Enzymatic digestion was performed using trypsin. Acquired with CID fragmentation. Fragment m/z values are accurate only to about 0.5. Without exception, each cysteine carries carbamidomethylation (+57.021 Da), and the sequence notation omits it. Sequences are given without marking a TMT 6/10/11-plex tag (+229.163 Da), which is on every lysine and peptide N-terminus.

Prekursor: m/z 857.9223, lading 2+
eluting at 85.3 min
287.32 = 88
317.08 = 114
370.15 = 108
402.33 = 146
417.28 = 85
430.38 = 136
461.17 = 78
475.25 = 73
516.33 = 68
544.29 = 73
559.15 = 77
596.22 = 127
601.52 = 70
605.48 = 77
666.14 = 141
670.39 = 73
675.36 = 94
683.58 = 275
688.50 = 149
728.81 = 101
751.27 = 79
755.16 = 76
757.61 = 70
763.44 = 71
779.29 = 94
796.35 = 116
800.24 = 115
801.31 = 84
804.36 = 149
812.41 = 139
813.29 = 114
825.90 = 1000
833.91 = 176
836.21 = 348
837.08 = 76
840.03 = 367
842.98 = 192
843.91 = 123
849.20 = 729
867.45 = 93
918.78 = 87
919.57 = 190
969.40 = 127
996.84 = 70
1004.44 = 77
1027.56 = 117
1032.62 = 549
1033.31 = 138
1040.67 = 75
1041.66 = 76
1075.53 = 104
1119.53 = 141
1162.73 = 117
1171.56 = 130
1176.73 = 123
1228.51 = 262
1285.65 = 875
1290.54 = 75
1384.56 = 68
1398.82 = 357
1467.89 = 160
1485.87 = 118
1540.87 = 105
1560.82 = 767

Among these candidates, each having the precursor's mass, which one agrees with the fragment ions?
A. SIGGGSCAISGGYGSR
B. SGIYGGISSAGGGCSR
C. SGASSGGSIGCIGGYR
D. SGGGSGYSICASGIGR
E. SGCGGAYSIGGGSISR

Answer: A
Series b and y, matched ions: 19 for A, 5 for B, 3 for C, 7 for D and 7 for E.

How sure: 99%
Ion assignments: a2 (402.33); b2 (430.38); a4 (516.33); b4 (544.29); y6 (596.22); b5 (601.52); b6-H2O (670.39); y7 (683.58); b6 (688.50); y8 (796.35); p-H2O^2 (849.20); y9 (867.45); b8 (919.57); y10 (1027.56); b9 (1032.62); b10 (1119.53); y12 (1171.56); b11 (1176.73); y13 (1228.51); y14 (1285.65); y15 (1398.82); b15 (1540.87)